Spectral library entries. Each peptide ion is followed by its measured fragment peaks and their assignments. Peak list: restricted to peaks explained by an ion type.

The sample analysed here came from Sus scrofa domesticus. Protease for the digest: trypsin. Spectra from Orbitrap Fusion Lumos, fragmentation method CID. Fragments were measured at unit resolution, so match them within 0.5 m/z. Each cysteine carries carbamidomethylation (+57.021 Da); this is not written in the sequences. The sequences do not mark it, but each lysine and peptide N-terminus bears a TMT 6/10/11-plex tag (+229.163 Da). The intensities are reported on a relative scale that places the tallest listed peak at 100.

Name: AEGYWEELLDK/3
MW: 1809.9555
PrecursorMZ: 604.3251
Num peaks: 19
359.17 25 y1-NH3 or y4²⁺
376.15 71 y1
377.10 10 y1 iso1
473.24 39 y2-H2O
474.30 10 y2-H2O iso1
483.24 20 b6²⁺
491.22 100 y2
492.39 10 y2 iso1
547.79 59 b7²⁺
586.27 27 y3-H2O
595.28 12 b8-H2O²⁺
650.25 8 b4
660.63 97 b9²⁺
718.39 17 b10²⁺
836.37 10 b5
965.36 6 b6
1094.41 31 b7
1095.40 10 b7 iso1
1207.54 4 b8
Match confidence: very high

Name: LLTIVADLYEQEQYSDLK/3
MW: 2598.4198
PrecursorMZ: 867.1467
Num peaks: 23
376.22 25 y1
377.12 5 y1 iso1
489.16 11 y2
604.38 10 y3
616.35 5 b9²⁺
680.95 6 b10²⁺
691.31 21 y4
692.28 8 y4 iso1
769.42 7 b5
809.79 31 b12²⁺
823.05 5 y11²⁺
840.49 9 b6
955.46 100 b7 or b14²⁺
982.47 9 y6
998.75 12 b15²⁺
1056.22 16 b16²⁺
1068.63 13 b8
1069.59 8 b8 iso1
1112.93 47 b17²⁺
1231.64 12 b9
1232.67 9 b9 iso1
1360.66 7 b10
1361.57 5 b10 iso1
Match confidence: very high

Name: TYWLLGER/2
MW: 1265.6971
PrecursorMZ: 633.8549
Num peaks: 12
344.07 11 y3-NH3
474.17 11 y4
494.29 18 b2
587.34 15 y5
625.02 100 p-H2O²⁺
680.45 30 b3
773.44 27 y6
793.40 63 b4
906.46 58 b5
936.49 39 y7
963.51 23 b6
1092.51 50 b7
Match confidence: very high

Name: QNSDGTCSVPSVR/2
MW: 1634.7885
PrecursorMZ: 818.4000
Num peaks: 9
674.22 100 b4
787.31 29 y7-NH3
804.53 41 y7
809.40 83 p-H2O²⁺
962.38 97 y9
1079.31 16 b8
1160.46 25 b9-H2O
1178.45 34 b9
1278.53 21 y12
Match confidence: very high